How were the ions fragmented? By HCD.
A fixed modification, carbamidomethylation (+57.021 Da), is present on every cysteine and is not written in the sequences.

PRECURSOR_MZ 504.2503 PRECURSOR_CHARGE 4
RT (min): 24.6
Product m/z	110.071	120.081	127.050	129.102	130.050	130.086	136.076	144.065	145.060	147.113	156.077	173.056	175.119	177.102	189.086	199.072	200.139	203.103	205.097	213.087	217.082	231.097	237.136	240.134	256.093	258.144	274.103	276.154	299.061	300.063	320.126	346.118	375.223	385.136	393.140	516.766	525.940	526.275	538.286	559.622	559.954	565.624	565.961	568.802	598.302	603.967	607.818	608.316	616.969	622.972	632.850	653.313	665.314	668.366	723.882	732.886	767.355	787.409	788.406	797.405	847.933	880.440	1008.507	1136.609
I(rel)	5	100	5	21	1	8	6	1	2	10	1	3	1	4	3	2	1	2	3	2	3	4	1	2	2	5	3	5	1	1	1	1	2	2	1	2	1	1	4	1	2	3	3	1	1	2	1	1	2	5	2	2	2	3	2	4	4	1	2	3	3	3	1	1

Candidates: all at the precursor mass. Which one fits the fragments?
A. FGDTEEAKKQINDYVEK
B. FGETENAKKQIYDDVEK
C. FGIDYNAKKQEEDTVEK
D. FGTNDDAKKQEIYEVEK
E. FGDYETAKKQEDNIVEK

Option: A; peptide: FGDTEEAKKQINDYVEK.

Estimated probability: 99%
Identified fragments:
  120.081 Imm-F
  129.102 y1-H2O
  147.113 y1
  130.086 y1-NH3
  136.076 Imm-Y
  622.972 y16^3
  258.144 y2-H2O
  276.154 y2
  732.886 y12^2
  177.102 a2
  231.097 internal TE
  767.355 y6
  538.286 y4
  205.097 b2
  797.405 y13^2
  565.961 y14^3 13C
  173.056 internal GD
  189.086 internal DT-CO
  565.624 y14^3
  217.082 internal DT
  880.440 y7
  668.366 y11^2
  847.933 y14^2
  274.103 internal GDT
  375.223 y3
  203.103 internal TE-CO
  723.882 y12-H2O^2
  145.060 internal GD-CO
  256.093 internal GDT-H2O
  653.313 y5
  603.967 y15^3
  632.850 y10^2
  213.087 internal TE-H2O
  788.406 y13-H2O^2
  199.072 internal DT-H2O
  1008.507 y8
  568.802 y9^2
  200.139 internal AK
  393.140 internal NDY
  320.126 b3